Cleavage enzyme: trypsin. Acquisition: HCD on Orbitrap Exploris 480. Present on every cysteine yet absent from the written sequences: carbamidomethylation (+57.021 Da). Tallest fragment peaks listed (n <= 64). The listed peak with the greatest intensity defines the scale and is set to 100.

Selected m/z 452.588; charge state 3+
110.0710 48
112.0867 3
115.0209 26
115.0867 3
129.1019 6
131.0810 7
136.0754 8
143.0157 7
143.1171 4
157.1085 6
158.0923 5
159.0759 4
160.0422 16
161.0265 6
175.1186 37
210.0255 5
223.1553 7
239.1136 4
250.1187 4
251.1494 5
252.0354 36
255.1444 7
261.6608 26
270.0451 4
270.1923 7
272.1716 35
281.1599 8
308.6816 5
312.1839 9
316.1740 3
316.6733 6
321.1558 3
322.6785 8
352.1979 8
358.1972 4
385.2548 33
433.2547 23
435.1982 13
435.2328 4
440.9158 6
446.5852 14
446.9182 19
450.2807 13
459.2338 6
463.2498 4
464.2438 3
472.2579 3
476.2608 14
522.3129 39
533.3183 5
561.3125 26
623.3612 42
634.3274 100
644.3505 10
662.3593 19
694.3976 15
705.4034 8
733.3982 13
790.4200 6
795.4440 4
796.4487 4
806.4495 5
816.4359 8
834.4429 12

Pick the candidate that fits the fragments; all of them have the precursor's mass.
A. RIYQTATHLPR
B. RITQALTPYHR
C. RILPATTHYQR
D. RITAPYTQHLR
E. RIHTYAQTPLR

Select A (RIYQTATHLPR). Matched b and y ions stand at 16 for A, 3 for B, 2 for C, 2 for D and 3 for E.

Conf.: firm, 99%
Annotation: 175.1186: y1, 272.1716: y2, 385.2548: y3, 522.3129: y4, 261.6608: y4++, 623.3612: y5, 312.1839: y5++, 694.3976: y6, 795.4440: y7, 270.1923: b2, 433.2547: b3, 561.3125: b4, 281.1599: b4++, 662.3593: b5, 733.3982: b6, 834.4429: b7, 157.1085: y1-H2O, 158.0923: y1-NH3, 255.1444: y2-NH3, 644.3505: b5-H2O, 322.6785: b5-H2O++, 358.1972: b6-H2O++, 816.4359: b7-H2O, 533.3183: a4, 705.4034: a6, 806.4495: a7, 446.5852: parent-H2O+++, 223.1553: internal-HL-CO, 239.1136: internal-TH, 251.1494: internal-HL, 352.1979: internal-THL, 110.0710: imm H, 112.0867: imm R-NH3, 136.0754: imm Y, 446.9182: parent-H2O+++ M+1